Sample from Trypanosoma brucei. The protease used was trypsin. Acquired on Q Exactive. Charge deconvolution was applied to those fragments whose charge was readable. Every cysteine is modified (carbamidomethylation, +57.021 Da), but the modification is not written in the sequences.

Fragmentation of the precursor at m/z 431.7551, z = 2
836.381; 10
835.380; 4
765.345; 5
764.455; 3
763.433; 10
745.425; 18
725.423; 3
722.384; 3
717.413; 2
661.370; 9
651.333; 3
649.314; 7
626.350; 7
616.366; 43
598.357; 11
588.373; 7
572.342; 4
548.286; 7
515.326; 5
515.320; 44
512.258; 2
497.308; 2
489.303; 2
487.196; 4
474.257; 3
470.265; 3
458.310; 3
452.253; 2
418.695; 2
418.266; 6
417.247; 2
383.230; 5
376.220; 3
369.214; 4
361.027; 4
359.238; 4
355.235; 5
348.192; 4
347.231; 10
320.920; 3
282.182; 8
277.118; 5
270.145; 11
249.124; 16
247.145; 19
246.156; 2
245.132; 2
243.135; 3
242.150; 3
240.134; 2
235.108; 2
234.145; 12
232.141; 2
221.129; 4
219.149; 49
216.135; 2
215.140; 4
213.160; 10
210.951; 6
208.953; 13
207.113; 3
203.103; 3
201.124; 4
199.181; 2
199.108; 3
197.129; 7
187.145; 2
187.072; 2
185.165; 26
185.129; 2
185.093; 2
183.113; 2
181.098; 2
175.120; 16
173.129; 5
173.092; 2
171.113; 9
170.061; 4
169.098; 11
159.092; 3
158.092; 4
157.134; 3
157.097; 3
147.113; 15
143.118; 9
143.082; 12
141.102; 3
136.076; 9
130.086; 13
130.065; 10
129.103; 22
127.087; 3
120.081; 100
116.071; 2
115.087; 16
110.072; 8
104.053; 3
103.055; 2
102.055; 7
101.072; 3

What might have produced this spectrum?
VFTPALSK - 99%

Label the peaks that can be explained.
- 120.081: F immonium
- 129.103: y1-H2O
- 130.086: y1-NH3
- 141.102: internal-PA-CO
- 147.113: y1
- 157.134: internal-AL-CO
- 169.098: internal-PA
- 171.113: internal-TP-CO
- 181.098: internal-TP-H2O
- 185.129: internal-AL
- 199.108: internal-TP
- 201.124: y4-NH3^2
- 216.135: y2-H2O
- 219.149: a2
- 221.129: internal-FT-CO
- 234.145: y2
- 247.145: b2
- 249.124: internal-FT
- 270.145: internal-TPA
- 282.182: internal-PAL
- 347.231: y3
- 348.192: b3
- 369.214: internal-PALS
- 383.230: internal-TPAL
- 418.266: y4
- 497.308: y5-H2O
- 515.320: y5
- 598.357: y6-H2O
- 616.366: y6
- 745.425: y7-H2O
- 763.433: y7

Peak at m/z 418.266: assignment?
m/z 418.266 is y4: the last 4 residues (ALSK), charge 1+.

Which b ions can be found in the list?
b2 and b3.

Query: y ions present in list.
y1, y2, y3, y4, y5, y6 and y7.